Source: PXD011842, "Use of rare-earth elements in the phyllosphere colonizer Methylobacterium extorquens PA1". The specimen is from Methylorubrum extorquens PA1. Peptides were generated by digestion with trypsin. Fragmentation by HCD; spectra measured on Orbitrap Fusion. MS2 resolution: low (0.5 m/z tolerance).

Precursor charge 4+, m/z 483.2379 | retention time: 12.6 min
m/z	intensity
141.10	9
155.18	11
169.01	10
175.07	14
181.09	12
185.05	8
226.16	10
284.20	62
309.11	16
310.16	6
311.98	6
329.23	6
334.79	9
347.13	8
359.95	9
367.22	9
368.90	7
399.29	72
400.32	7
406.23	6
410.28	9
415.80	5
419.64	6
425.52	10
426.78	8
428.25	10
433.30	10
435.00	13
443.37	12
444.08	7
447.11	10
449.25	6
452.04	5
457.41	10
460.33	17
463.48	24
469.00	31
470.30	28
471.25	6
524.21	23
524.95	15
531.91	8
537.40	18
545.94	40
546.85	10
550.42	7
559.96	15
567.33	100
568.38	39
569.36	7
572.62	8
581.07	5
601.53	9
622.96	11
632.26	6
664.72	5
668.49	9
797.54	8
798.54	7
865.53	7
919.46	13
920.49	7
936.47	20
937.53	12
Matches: {"(carb)-HVQRGDEAPGATTPASHR": "likely, 80%", "another sequence or form": "long shot, 20%"}
Measured neutral mass: 1928.922 Da
Identified fragments:
m/z 567.33: y5
m/z 399.29: y3
m/z 284.20: y5^2+
m/z 545.94: b10^2+
m/z 568.38: y5 M+1
m/z 469.00: b8^2+
m/z 470.30: y4
m/z 936.47: b8
m/z 175.07: y1
m/z 919.46: b8-17
m/z 937.53: b8 M+1
m/z 181.09: b1
m/z 622.96: b12-18^2+
m/z 433.30: b7^2+
m/z 668.49: y6
m/z 334.79: y6^2+
m/z 400.32: y3 M+1
m/z 368.90: b6^2+
m/z 920.49: b8-17 M+1
m/z 865.53: b7
m/z 449.25: y9^2+
m/z 471.25: y4 M+1